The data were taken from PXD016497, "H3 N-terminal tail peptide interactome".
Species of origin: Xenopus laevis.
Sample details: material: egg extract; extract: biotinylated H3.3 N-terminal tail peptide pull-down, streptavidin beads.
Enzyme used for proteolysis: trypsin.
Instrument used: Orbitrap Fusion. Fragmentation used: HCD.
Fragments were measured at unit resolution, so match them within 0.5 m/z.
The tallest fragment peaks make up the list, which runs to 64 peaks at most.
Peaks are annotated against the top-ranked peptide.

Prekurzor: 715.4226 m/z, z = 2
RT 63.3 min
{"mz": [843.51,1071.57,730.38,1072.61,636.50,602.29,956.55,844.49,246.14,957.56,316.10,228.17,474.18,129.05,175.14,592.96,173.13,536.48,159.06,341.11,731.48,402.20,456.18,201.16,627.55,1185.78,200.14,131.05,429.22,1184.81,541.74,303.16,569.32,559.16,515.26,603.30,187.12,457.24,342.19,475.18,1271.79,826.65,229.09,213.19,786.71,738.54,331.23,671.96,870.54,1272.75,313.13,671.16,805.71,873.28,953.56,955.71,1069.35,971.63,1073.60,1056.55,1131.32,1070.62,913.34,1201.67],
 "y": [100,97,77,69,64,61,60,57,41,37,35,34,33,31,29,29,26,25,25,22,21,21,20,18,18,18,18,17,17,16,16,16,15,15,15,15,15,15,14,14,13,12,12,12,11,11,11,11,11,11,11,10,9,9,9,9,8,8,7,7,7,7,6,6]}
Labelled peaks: 175.14 -> y1 | 303.16 -> y2 | 402.20 -> y3 | 515.26 -> y4 | 602.29 -> y5 | 730.38 -> y6 | 843.51 -> y7 | 956.55 -> y8 | 1071.57 -> y9 | 536.48 -> y9(2+) | 1184.81 -> y10 | 592.96 -> y10(2+) | 1271.79 -> y11 | 636.50 -> y11(2+) | 671.96 -> y12(2+) | 159.06 -> b2 | 246.14 -> b3 | 474.18 -> b5 | 341.11 -> b4-H2O | 456.18 -> b5-H2O | 569.32 -> b6-H2O | 131.05 -> a2 | 331.23 -> a4 | 475.18 -> b5 isotope | 603.30 -> y5 isotope | 731.48 -> y6 isotope | 844.49 -> y7 isotope | 957.56 -> y8 isotope | 1072.61 -> y9 isotope | 1272.75 -> y11 isotope
Best hit: SASIDILQSIVKR (prob. 0.99)
Modifications: none
Formula: C62H112N18O20
Theoretical neutral mass: 1428.8300 Da
Mass error: +0.4 ppm
Matched intensity: 69%
Cleavages seen: 12 of 12
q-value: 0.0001
Neutral mass: 1428.831 Da
Residues whose order the peaks leave open: none